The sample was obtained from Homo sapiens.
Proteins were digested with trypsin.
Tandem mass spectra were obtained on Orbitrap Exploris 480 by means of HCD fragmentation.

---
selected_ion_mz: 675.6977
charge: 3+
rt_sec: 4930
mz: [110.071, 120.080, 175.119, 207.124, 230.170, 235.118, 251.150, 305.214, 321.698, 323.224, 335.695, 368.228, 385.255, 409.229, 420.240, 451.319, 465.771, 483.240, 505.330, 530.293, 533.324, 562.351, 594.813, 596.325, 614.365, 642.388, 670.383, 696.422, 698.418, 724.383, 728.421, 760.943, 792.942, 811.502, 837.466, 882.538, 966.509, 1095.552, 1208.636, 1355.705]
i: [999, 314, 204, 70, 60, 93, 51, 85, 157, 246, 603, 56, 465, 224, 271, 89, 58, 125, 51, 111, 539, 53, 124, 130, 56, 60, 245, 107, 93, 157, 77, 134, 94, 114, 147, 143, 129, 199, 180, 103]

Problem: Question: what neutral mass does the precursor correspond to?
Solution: Neutral mass = 3 × (m/z − 1.00728) = 2024.071 Da.

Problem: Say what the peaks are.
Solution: 110.071 = H immonium | 120.080 = F immonium | 175.119 = y1 | 251.150 = internal LH | 305.214 = intact tag | 335.695 = b3^2 | 409.229 = b4^2 | 420.240 = b1 | 465.771 = b5^2 | 483.240 = y4 | 505.330 = a2 | 530.293 = b6^2 | 533.324 = b2 | 594.813 = b7^2 | 596.325 = y5 | 642.388 = a3 | 670.383 = b3 | 724.383 = y6 | 837.466 = y7 | 966.509 = y8 | 1095.552 = y9 | 1208.636 = y10 | 1355.705 = y11

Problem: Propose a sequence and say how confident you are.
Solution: [TMTpro]-DLHFLEELQLGHNR, very strong, 99%

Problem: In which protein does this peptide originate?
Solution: Insulin-like growth factor-binding protein complex acid labile subunit (IGFALS, P35858), residues 312 to 325.

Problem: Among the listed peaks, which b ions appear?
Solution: b1, b2, b3, b4, b5, b6 and b7.

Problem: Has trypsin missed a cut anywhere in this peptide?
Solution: None.

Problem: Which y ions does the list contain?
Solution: y1, y4, y5, y6, y7, y8, y9, y10 and y11.